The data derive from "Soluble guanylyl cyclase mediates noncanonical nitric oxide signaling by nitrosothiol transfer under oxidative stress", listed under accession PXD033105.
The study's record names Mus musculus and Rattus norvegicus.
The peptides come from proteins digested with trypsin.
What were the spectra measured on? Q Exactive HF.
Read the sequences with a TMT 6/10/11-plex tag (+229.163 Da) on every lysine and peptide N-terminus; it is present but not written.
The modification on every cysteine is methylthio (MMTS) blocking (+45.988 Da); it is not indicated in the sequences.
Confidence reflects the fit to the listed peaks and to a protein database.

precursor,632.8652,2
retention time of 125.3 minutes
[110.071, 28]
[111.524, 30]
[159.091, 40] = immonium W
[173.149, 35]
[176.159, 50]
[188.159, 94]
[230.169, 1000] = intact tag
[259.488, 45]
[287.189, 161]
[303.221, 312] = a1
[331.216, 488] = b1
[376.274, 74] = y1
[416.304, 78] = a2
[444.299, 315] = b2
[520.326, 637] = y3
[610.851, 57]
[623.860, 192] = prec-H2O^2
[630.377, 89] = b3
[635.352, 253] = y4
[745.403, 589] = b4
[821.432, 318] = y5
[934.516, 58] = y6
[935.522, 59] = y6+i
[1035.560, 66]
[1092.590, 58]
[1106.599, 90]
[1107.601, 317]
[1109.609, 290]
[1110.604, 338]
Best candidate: TIWDGSK
P(correct): 0.99
Modified residues: only the fixed ones | Error: -5.6 ppm | Matched intensity: 73% | Bond coverage: 5 of 6 | Order taken from the database: G5-S6